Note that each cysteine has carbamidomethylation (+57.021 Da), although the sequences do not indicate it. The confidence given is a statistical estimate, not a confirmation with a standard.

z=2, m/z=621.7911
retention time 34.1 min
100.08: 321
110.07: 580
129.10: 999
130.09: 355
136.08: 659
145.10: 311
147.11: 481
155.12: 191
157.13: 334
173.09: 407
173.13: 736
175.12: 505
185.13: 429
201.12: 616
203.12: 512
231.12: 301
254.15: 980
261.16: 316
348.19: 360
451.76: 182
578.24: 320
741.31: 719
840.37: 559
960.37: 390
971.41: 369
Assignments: 147.11 [y1], 261.16 [y2], 348.19 [y3], 578.24 [y5], 741.31 [y6], 840.37 [y7], 971.41 [y8], 173.09 [b2], 129.10 [y1-H2O], 130.09 [y1-NH3], 254.15 [b3-H2O], 145.10 [a2], 173.13 [int TV-CO], 201.12 [int TV], 203.12 [int VM-CO], 231.12 [int VM], 136.08 [immonium Y]
Peptide matches:
1. ATVMVYDDSNK (very strong, 99%)
Modifications: none
Calculated monoisotopic mass: 1241.5598 Da
Error: +6.3 ppm
Matched intensity: 75%
Bonds covered: 8 of 10
Species: Equus caballus
Order taken from the database: A1-T2

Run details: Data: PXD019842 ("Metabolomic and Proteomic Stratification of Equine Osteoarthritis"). The sample was prepared from Equus caballus. The digest was prepared with trypsin. For these measurements the instrument was Q Exactive.